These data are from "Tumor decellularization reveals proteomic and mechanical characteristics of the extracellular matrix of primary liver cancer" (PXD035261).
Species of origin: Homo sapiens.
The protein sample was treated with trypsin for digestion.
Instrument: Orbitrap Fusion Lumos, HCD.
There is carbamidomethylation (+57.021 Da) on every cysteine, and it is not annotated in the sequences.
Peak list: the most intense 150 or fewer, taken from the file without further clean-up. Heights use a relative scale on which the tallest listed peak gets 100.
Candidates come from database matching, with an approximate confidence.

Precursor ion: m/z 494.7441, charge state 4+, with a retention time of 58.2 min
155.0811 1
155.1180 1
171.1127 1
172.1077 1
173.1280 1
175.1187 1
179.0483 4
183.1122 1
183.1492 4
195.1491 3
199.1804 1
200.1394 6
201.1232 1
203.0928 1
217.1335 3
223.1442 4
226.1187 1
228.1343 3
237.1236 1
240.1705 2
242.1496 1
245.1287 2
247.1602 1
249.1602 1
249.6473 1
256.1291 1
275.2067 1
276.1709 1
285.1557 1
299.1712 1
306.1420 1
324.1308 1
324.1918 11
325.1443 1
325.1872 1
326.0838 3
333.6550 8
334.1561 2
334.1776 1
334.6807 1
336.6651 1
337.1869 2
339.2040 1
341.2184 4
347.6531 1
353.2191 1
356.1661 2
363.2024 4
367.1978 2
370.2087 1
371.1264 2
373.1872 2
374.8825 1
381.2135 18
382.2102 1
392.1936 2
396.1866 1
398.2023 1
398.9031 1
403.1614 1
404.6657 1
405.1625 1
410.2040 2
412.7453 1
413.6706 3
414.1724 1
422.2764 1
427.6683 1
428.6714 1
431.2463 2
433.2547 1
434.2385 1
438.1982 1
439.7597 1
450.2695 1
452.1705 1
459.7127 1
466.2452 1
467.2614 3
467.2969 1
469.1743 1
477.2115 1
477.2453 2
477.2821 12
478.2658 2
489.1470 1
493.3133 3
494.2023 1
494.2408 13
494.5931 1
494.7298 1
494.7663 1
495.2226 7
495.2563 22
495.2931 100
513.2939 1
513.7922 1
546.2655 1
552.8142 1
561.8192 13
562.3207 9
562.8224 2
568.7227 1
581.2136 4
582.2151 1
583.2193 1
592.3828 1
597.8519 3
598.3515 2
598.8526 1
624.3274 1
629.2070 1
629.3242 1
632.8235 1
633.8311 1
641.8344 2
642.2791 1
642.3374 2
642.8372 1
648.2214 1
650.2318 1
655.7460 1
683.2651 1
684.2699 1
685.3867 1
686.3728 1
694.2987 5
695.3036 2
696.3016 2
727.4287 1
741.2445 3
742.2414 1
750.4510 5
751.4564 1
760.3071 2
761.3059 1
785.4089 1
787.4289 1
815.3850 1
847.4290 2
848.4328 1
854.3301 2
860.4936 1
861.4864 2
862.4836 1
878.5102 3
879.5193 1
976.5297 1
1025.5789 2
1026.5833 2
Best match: GPHCEICPFQGTVAFKK 99%
PTMs: only the fixed ones; Chemical formula: C88H134N24O24S2; Error: +1.5 ppm; Intensity explained: 18%; Bonds covered: 12 of 16; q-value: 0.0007; Protein match: Fibrillin-1 (FBN1, P35555); Species: Homo sapiens; Residues the ladder does not order: G1-P2, H3-C4, G11-T12
Assigned peaks:
b(2)+: 155.0811
y(4)++: 247.1602
y(2)+: 275.2067
b(6)++: 347.6531
int PFQ: 373.1872
y(10)+++: 374.8825
int CPF: 405.1625
y(3)+: 422.2764
b(7)++: 427.6683
y(8)-NH3++: 431.2463
y(8)++: 439.7597
b(4)+: 452.1705
y(9)++: 513.2939
y(10)-H2O++: 552.8142
y(10)++: 561.8192
y(10)++ isotope: 562.3207
y(10)++ 2nd isotope: 562.8224
b(5)+: 581.2136
b(5)+ isotope: 582.2151
y(5)+: 592.3828
y(11)-H2O++: 632.8235
y(11)++: 641.8344
y(11)++ isotope: 642.3374
y(11)++ 2nd isotope: 642.8372
b(6)+: 694.2987
b(6)+ isotope: 695.3036
y(7)+: 750.4510
y(7)+ isotope: 751.4564
b(7)+: 854.3301
y(8)-H2O+: 860.4936
y(8)-NH3+: 861.4864
y(8)-NH3+ isotope: 862.4836
y(8)+: 878.5102
y(8)+ isotope: 879.5193
y(9)+: 1025.5789
y(9)+ isotope: 1026.5833